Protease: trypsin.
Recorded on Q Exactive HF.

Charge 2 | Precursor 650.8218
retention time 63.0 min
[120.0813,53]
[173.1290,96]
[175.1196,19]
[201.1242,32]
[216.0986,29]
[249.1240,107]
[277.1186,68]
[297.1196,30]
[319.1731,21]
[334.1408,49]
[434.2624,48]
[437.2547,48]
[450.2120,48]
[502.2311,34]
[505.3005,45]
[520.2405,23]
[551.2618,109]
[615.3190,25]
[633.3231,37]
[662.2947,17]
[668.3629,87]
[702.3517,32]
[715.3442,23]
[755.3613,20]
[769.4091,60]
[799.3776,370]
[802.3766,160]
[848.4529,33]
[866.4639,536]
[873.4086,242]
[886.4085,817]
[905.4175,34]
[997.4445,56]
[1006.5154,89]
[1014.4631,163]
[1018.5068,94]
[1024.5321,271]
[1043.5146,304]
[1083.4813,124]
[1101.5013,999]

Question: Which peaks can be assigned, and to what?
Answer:
  120.0813 Imm-F
  249.1240 a2
  277.1186 b2
  334.1408 b3
  434.2624 y4
  505.3005 y5
  520.2405 internal PTYAS
  633.3231 internal PTYASL
  668.3629 y6
  769.4091 y7
  848.4529 y8-18
  866.4639 y8
  1006.5154 y10-18
  1024.5321 y10

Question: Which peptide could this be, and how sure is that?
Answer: FEGTPTYASLSK (fairly high)
Another precursor seems to contribute: QQGLASYDYVR/2 at m/z 650.32, with y1 175.1196, y3 437.2547, y5 715.3442, y6 802.3766, y7 873.4086, y9 1043.5146